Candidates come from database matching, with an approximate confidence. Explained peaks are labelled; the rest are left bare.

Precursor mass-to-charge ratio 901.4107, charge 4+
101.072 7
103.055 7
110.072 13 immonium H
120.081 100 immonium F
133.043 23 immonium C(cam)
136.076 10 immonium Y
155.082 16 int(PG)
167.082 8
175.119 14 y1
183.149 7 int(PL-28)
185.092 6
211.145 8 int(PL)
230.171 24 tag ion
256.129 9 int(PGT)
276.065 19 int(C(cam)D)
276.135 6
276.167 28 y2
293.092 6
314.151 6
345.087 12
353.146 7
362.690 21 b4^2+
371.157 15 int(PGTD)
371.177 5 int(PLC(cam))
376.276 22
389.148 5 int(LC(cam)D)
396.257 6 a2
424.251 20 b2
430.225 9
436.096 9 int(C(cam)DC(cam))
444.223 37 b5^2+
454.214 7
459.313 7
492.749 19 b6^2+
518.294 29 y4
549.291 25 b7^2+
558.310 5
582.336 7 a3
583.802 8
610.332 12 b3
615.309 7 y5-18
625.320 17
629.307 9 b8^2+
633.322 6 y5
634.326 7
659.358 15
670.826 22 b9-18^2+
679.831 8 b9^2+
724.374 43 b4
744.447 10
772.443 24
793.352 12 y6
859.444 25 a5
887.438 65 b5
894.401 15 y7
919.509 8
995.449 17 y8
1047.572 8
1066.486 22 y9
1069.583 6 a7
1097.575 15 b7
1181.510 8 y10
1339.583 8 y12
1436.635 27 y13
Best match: (tmt)-GHWNYPLC(cam)TLC(cam)DC(cam)FLPGTDATTC(cam)DLETR 0.99
PTMs: a TMT 6/10/11-plex tag on the N-terminus, carbamidomethylation on C8, carbamidomethylation on C11, carbamidomethylation on C13 and carbamidomethylation on C23
Formula: C151[13C]4H233N40[15N]O50S4
Calculated monoisotopic mass: 3601.5937 Da
Share of listed intensity explained: 79%
Cleavages seen: 19 of 27
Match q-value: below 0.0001
Protein match: Laminin subunit alpha-2 (Lama2, Q60675)
Taxon: Mus musculus
Neutral mass: 3601.614 Da

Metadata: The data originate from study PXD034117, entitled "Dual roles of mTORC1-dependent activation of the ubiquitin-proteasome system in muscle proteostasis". Biological source: Mus musculus. Recorded for this sample: material: skeletal muscle. Protein cleavage by trypsin. Instrument of acquisition: Q Exactive HF.